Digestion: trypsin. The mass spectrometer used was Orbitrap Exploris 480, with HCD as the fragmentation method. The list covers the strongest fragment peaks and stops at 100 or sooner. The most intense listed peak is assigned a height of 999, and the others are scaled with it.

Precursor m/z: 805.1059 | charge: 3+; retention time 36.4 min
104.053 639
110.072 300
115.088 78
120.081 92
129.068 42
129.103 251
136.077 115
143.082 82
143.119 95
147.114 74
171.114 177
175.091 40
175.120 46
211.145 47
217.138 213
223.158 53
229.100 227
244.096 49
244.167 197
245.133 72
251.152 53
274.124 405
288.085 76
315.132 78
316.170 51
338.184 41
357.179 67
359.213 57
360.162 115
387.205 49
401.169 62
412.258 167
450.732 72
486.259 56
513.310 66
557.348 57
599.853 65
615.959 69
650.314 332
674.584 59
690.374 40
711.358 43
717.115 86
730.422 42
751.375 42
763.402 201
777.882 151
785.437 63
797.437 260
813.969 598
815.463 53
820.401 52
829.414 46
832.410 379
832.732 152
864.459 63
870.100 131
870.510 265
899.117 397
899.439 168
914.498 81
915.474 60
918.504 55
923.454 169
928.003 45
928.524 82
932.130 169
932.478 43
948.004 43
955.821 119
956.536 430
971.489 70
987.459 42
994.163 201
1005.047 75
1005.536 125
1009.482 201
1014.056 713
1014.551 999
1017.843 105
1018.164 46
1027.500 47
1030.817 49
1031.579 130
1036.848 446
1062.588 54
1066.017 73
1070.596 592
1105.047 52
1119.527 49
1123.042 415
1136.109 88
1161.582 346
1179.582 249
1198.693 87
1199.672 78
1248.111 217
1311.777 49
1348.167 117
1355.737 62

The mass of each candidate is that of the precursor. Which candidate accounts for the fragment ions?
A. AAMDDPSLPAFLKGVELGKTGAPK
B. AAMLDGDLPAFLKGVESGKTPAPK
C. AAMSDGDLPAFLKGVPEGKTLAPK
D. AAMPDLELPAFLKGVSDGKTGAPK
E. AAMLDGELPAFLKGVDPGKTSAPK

Pick B, AAMLDGDLPAFLKGVESGKTPAPK. The matched b and y ions number 6 for A, 19 for B, 6 for C, 7 for D and 11 for E.

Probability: 99%
Assignments: 1014.551 -> y20^2+i | 1014.056 -> y20^2 | 104.053 -> immonium M | 813.969 -> y16^2 | 1070.596 -> y11 | 956.536 -> y19^2 | 274.124 -> b3 | 870.510 -> y17^2 | 129.103 -> y1-H2O | 244.167 -> y2 | 412.258 -> y4 | 1005.536 -> y20-NH3^2 | 360.162 -> internal MLD | 120.081 -> immonium F | 1136.109 -> y22^2 | 1198.693 -> y12 | 143.082 -> b2 | 914.498 -> y9 | 115.088 -> a2 | 288.085 -> internal DGD | 1005.047 -> y20-H2O^2 | 147.114 -> y1 | 513.310 -> y5 | 599.853 -> y12^2 | 785.437 -> y8 | 401.169 -> internal LDGD | 359.213 -> a4 | 557.348 -> internal PAFLK | 316.170 -> internal AML | 1311.777 -> y13 | 387.205 -> b4 | 928.003 -> y18^2 | 948.004 -> y19-NH3^2